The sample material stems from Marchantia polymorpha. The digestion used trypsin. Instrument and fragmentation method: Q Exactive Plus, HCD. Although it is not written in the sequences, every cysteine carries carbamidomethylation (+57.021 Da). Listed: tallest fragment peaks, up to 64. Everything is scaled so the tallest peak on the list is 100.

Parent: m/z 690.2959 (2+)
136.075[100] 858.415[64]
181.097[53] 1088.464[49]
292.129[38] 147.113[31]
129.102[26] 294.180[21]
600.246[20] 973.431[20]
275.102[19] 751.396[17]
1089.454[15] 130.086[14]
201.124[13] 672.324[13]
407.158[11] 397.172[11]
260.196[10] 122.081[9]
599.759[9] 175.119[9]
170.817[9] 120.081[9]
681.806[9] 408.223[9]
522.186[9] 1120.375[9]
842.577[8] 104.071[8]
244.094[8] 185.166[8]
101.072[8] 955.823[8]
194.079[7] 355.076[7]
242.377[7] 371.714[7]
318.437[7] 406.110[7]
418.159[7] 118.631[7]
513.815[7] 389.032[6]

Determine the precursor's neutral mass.
1378.577 Da, calculated as (m/z − 1.00728) × 2.

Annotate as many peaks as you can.
- 147.11: y1
- 294.18: y2
- 408.22: y3
- 858.42: y7
- 973.43: y8
- 1088.46: y9
- 292.13: b2
- 407.16: b3
- 522.19: b4
- 129.10: y1-H2O
- 130.09: y1-NH3
- 599.76: y10-H2O^2+
- 600.25: y10-NH3^2+
- 275.10: b2-NH3
- 244.09: int QD
- 101.07: immonium Q
- 120.08: immonium F
- 136.08: immonium Y

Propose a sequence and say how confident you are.
YQDDPSHENFK
Confidence: 99%
Close rivals: none found

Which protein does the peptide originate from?
Protein transport protein SEC23 (AXG93_2884s1070, A0A176WLJ7), residues 690 to 700.

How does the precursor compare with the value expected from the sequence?
m/z calculated: 690.2968. Resulting error: -1.2 ppm.